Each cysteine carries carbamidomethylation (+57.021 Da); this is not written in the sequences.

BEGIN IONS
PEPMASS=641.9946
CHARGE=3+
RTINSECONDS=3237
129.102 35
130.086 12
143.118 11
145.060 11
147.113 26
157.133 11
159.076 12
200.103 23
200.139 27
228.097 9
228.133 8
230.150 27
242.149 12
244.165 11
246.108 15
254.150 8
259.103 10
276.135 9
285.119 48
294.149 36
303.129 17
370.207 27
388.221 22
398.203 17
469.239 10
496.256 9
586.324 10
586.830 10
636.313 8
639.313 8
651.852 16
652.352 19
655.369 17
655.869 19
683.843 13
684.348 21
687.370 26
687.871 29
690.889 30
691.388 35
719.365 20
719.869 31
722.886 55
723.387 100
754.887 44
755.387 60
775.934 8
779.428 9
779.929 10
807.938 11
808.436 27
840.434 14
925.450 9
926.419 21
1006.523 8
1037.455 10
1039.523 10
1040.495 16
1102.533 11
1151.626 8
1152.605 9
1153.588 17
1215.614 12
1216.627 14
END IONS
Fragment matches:
ion	m/z
y1-H2O	129.102
y1-NH3	130.086
b2	145.060
y1	147.113
b3-H2O	228.097
y2-CH4SO	230.150
int(GIA)	242.149
b3	246.108
y2-H2O	276.135
b4-H2O	285.119
y2	294.149
b4	303.129
b5-H2O	398.203
b6-H2O	469.239
precursor-NH3+++	636.313
y11-CH4SO++	651.852
y11-CH4SO++ isotope	652.352
y11++	683.843
y11++ isotope	684.348
y12-CH4SO++	687.370
y12-CH4SO++ isotope	687.871
y12++	719.365
y12++ isotope	719.869
y13-CH4SO++	722.886
y13++	754.887
y13++ isotope	755.387
Proposed peptide: SGTGIAAM(+15.99)SVMRPELIM(+15.99)K
Confidence: weak
Competing matches: SGTGIAAMSVM(+15.99)RPELIM(+15.99)K (weak)
The site of the modification is ambiguous.
Protein's organism: Mus musculus; Neutral mass: 1922.962 Da

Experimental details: Derived from Mus musculus. Enzymatic digestion was performed using trypsin. Run on Orbitrap Fusion.